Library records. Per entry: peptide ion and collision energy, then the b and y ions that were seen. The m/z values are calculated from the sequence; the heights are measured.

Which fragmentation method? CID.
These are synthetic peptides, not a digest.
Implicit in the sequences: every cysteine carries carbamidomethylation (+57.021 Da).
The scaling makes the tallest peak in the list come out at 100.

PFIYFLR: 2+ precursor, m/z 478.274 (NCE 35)
175.119 | 2.0% (y1)
245.128 | 53.0% (b2)
288.203 | 3.0% (y2)
358.213 | 17.0% (b3)
429.747 | 2.0% (y6^2+)
435.271 | 17.0% (y3)
521.276 | 3.0% (b4)
598.335 | 63.0% (y4)
668.344 | 4.0% (b5)
711.419 | 100.0% (y5)
781.428 | 2.0% (b6)
858.487 | 20.0% (y6)

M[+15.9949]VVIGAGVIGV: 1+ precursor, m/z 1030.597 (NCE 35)
346.180 | 2.0% (b3)
459.264 | 3.0% (b4)
516.285 | 3.0% (b5)
572.340 | 14.0% (y7)
587.322 | 8.0% (b6)
644.344 | 12.0% (b7)
685.424 | 14.0% (y8)
743.412 | 72.0% (b8)
784.493 | 6.0% (y9)
856.496 | 100.0% (b9)
913.518 | 29.0% (b10)

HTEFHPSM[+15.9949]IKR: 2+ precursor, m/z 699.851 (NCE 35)
239.114 | 40.0% (b2)
303.214 | 5.0% (y2)
325.686 | 2.5% (y5^2+)
368.156 | 12.5% (b3)
375.172 | 5.0% (b6^2+)
416.298 | 10.0% (y3)
442.742 | 5.0% (y7^2+)
515.225 | 17.5% (b4)
516.276 | 7.5% (y8^2+)
548.748 | 10.0% (b9^2+)
563.333 | 5.0% (y4)
580.798 | 10.0% (y9^2+)
612.795 | 15.0% (b10^2+)
631.322 | 70.0% (y10^2+)
650.365 | 57.5% (y5)
652.284 | 92.5% (b5)
747.418 | 100.0% (y6)
884.477 | 62.5% (y7)
983.404 | 7.5% (b8)
1031.546 | 45.0% (y8)
1096.488 | 22.5% (b9)
1160.588 | 67.5% (y9)
1224.583 | 20.0% (b10)
1261.636 | 7.5% (y10)